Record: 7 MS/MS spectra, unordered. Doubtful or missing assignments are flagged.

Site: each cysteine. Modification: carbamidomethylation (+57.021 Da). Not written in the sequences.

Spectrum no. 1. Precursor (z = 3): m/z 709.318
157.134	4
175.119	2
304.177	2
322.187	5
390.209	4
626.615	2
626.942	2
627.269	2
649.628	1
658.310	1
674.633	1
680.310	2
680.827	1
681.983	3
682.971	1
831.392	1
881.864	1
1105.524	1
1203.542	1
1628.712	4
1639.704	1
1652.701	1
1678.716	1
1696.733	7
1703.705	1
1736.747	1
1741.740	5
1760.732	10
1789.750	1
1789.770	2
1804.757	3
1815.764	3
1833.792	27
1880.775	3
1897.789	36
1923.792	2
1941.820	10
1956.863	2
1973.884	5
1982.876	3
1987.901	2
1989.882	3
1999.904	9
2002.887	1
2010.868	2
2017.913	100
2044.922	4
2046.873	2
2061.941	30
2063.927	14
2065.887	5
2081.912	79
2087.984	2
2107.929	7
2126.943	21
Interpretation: AIHGGNFQGTPIGVSM[+15.9949]DNTR with a calcium ion in place of two protons (+37.947 Da); the site is not settled
ID confidence: 30%
Close rivals: none of these (confidence 70%)
Annotated peaks:
m/z 175.119: y1
m/z 390.209: y3
m/z 1804.757: y17
m/z 1941.820: y18
m/z 322.187: b3
m/z 1736.747: b17
m/z 1923.792: y18-H2O
m/z 304.177: b3-H2O
m/z 680.310: b7-NH3
m/z 157.134: a2

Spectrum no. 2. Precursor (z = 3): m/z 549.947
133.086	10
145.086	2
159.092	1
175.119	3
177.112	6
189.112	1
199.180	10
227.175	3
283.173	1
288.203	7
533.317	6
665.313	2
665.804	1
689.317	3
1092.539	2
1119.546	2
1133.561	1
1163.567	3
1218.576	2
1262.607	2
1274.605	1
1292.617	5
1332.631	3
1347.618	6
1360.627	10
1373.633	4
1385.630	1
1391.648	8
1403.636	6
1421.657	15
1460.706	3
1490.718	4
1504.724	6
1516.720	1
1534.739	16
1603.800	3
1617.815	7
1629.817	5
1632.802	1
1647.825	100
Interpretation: no confident match

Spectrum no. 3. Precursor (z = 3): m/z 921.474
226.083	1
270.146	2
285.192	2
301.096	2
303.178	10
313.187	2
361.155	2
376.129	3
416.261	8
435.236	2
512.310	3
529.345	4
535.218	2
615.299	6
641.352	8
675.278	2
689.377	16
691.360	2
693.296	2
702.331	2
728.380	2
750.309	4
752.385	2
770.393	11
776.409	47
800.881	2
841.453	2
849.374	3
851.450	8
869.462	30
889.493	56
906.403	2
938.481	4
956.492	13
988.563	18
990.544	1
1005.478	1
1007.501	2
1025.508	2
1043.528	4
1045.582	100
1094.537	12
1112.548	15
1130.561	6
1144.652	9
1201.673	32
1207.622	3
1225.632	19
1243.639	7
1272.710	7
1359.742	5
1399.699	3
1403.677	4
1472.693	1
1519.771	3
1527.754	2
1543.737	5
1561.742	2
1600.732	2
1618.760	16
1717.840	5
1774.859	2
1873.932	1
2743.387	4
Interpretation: [+27.9949]-ILKEEEVSSSLCSAGVGVISCIIQR
ID confidence: 90%
Close rivals: -
Elemental formula: C116H200N32O41S2
Annotated peaks:
m/z 303.178: y2
m/z 416.261: y3
m/z 529.345: y4
m/z 689.377: y5
m/z 776.409: y6
m/z 889.493: y7
m/z 988.563: y8
m/z 1045.582: y9
m/z 1144.652: y10
m/z 1201.673: y11
m/z 1272.710: y12
m/z 1359.742: y13
m/z 1519.771: y14
m/z 512.310: b4
m/z 641.352: b5
m/z 770.393: b6
m/z 869.462: b7
m/z 435.236: b7 2+
m/z 956.492: b8
m/z 1043.528: b9
m/z 1130.561: b10
m/z 1243.639: b11
m/z 1403.677: b12
m/z 1561.742: b14
m/z 1618.760: b15
m/z 1717.840: b16
m/z 1774.859: b17
m/z 1873.932: b18
m/z 752.385: b6-H2O
m/z 851.450: b7-H2O
m/z 938.481: b8-H2O
m/z 1025.508: b9-H2O
m/z 1112.548: b10-H2O
m/z 1225.632: b11-H2O
m/z 1472.693: b13-H2O
m/z 1543.737: b14-H2O
m/z 800.881: b15-H2O 2+
m/z 313.187: internal-GVGV
m/z 361.155: internal-SLC
m/z 376.129: internal-CSAG

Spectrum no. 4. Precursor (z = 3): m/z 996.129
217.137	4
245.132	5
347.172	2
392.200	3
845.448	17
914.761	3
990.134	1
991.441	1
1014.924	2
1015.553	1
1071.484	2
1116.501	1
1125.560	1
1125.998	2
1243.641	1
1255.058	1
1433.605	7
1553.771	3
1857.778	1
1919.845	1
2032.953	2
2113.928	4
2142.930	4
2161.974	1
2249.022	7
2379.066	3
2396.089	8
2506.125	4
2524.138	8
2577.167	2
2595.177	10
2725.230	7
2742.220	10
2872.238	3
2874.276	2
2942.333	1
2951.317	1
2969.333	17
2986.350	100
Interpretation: LMFAQFSELVNDFYNNGLPSNLTASR with a calcium ion in place of two protons (+37.947 Da) (unlocalised)
ID confidence: 90%
Close rivals: -
Annotated peaks:
m/z 845.448: y8
m/z 1015.553: y10
m/z 1243.641: y12
m/z 1553.771: y14
m/z 1919.845: y17
m/z 2032.953: y18
m/z 2161.974: y19
m/z 2249.022: y20
m/z 2396.089: y21
m/z 2524.138: y22
m/z 2595.177: y23
m/z 2742.220: y24
m/z 245.132: b2
m/z 392.200: b3
m/z 1433.605: b12
m/z 1857.778: b15
m/z 2725.230: b24
m/z 1116.501: y20-NH3 2+
m/z 2379.066: y21-NH3
m/z 2506.125: y22-H2O
m/z 2577.167: y23-H2O
m/z 217.137: a2
m/z 990.134: precursor-H2O 3+
m/z 347.172: internal-FAQ

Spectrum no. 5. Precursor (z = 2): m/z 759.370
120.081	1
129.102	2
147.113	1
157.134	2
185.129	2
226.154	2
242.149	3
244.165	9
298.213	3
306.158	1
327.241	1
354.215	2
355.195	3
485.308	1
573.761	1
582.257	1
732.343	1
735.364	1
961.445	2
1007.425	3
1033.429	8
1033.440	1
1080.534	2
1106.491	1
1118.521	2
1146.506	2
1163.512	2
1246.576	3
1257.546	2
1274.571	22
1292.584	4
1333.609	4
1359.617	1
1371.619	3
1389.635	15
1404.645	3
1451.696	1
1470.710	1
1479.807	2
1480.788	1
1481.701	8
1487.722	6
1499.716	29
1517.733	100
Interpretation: LAGISSGFFDLQPK, carrying a calcium ion in place of two protons (+37.947 Da) at an undetermined site
ID confidence: 90%
Close rivals: -
Species: Arabidopsis thaliana
Annotated peaks:
m/z 147.113: y1
m/z 244.165: y2
m/z 485.308: y4
m/z 1163.512: y10
m/z 582.257: y10 2+
m/z 1333.609: y12
m/z 1404.645: y13
m/z 185.129: b2
m/z 242.149: b3
m/z 1033.429: b10
m/z 1146.506: b11
m/z 1274.571: b12
m/z 1371.619: b13
m/z 129.102: y1-H2O
m/z 226.154: y2-H2O
m/z 354.215: y3-H2O
m/z 355.195: y3-NH3
m/z 1257.546: b12-NH3
m/z 157.134: a2
m/z 1118.521: a11
m/z 1246.576: a12
m/z 1517.733: precursor
m/z 120.081: imm F

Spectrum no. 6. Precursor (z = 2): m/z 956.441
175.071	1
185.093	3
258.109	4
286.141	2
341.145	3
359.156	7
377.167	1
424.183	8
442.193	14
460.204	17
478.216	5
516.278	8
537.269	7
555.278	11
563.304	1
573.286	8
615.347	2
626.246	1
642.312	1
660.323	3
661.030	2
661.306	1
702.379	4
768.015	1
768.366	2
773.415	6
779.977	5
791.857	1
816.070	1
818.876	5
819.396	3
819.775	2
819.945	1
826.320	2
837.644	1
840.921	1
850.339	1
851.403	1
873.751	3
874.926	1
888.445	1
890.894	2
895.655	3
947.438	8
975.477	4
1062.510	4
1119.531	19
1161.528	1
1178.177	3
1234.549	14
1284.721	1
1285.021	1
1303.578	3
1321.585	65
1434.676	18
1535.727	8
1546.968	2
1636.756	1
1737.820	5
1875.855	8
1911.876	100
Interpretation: SSTTTISDGSSDASVSD[-18.0106]GKK
ID confidence: 75%
Close rivals: SSTTTISDGSSDASVS[-18.0106]DGKK (confidence 10%); none of these (confidence 15%)
Annotated peaks, assuming the first:
m/z 516.278: y5
m/z 615.347: y6
m/z 702.379: y7
m/z 773.415: y8
m/z 888.445: y9
m/z 975.477: y10
m/z 1062.510: y11
m/z 1119.531: y12
m/z 1234.549: y13
m/z 1321.585: y14
m/z 661.306: y14 2+
m/z 1434.676: y15
m/z 1535.727: y16
m/z 768.366: y16 2+
m/z 1636.756: y17
m/z 1737.820: y18
m/z 175.071: b2
m/z 377.167: b4
m/z 478.216: b5
m/z 1303.578: y14-H2O
m/z 258.109: b3-H2O
m/z 359.156: b4-H2O
m/z 460.204: b5-H2O
m/z 573.286: b6-H2O
m/z 660.323: b7-H2O
m/z 947.438: precursor-H2O 2+
m/z 1911.876: precursor
m/z 341.145: internal-VSD[-18.0106]G

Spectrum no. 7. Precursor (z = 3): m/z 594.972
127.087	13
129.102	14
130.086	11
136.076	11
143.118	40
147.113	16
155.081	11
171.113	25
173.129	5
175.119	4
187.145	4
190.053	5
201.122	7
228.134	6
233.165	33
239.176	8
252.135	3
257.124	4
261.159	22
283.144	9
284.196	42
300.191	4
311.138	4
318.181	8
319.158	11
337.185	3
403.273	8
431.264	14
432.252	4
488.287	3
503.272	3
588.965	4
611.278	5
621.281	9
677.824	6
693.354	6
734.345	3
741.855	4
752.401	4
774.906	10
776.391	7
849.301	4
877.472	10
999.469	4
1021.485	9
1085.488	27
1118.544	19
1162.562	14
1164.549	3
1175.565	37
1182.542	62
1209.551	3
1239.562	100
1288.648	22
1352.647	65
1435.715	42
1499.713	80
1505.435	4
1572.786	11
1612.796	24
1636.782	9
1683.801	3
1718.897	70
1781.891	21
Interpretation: unknown

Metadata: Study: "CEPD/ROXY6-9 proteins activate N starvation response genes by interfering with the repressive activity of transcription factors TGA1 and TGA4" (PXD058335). Organism(s): Arabidopsis thaliana. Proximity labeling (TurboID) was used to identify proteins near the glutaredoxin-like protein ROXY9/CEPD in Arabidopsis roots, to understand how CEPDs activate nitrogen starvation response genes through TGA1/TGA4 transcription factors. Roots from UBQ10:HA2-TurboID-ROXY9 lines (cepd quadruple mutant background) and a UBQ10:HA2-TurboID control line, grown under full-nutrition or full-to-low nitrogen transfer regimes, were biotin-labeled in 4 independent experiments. The digestion used trypsin. What were the spectra measured on? Q Exactive HF. Charge deconvolution was applied to those fragments whose charge was readable.